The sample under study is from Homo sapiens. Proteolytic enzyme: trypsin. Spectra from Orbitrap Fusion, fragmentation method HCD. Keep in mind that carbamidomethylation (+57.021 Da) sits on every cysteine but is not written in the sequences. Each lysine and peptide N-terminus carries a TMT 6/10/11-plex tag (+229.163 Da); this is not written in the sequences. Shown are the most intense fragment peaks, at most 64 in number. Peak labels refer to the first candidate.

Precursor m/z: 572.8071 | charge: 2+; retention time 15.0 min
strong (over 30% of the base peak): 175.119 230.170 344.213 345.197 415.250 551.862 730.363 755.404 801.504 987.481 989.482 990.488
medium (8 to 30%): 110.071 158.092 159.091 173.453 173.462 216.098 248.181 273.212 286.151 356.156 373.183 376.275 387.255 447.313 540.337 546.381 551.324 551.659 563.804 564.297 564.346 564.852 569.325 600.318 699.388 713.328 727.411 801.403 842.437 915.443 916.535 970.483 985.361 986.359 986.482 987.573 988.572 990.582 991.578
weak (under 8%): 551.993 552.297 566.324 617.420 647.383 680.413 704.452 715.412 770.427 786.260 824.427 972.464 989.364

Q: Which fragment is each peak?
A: y1 at 175.119 | y6 at 730.363 | y7 at 801.403 | b1 at 344.213 | b2 at 415.250 | b4 at 569.325 | b5 at 755.404 | b6 at 842.437 | y1-NH3 at 158.092 | y2-NH3 at 286.151 | y3-NH3 at 373.183 | b4-NH3 at 552.297 | b6-H2O at 824.427 | a2 at 387.255 | a5 at 727.411 | parent-H2O++ at 563.804 | parent-NH3++ at 564.297 | W immonium at 159.091 | whole tag at 230.170

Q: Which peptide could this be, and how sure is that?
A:
1. NAPGWSQR [0.99]
Apparently also in the isolation window: DPSAVAK, 2+, precursor 573.35. Ions: y1 at 376.275 | y2 at 447.313 | y3 at 546.381 | b4 at 600.318 | y4 at 617.420 | b5 at 699.388 | y5 at 704.452 | b6 at 770.427 | y6 at 801.504